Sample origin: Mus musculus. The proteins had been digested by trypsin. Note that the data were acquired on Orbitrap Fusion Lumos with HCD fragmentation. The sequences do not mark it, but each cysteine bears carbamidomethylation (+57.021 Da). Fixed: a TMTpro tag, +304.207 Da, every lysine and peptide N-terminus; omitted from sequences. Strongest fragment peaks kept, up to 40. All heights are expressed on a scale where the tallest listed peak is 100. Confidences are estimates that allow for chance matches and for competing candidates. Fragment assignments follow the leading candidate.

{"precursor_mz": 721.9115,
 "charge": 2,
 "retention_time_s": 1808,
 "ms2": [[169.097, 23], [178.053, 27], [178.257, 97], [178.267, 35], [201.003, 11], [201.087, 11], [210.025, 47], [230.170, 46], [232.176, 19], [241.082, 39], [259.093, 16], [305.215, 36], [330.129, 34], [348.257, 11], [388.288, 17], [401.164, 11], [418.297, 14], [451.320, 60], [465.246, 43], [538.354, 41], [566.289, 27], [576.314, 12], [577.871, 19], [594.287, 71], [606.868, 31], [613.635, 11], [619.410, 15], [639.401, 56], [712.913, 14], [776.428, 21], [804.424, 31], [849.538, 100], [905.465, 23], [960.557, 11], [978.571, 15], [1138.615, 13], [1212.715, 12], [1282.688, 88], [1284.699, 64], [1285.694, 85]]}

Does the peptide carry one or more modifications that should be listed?
Nope.

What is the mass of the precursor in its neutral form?
It is 1441.808 Da, since (m/z − 1.00728) × 2 gives that value.

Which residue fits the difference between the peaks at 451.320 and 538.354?
gap=87.034; residue=serine (S); residue mass=87.032

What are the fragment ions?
{"305.215": "intact tag", "451.320": "y1", "465.246": "b1", "538.354": "y2", "566.289": "a2", "594.287": "b2", "639.401": "y3", "712.913": "parent-H2O++", "776.428": "a4", "804.424": "b4", "849.538": "y5", "905.465": "b5", "978.571": "y6"}

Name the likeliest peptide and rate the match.
CEPITSK 99%

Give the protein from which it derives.
Exportin-7 (Xpo7, Q9EPK7), residues 606 to 612.

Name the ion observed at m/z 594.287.
Ion b2 is the peak at m/z 594.287: the first 2 residues (CE), charge 1+.

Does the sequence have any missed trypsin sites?
No site was missed.

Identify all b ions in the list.
b1, b2, b4 and b5.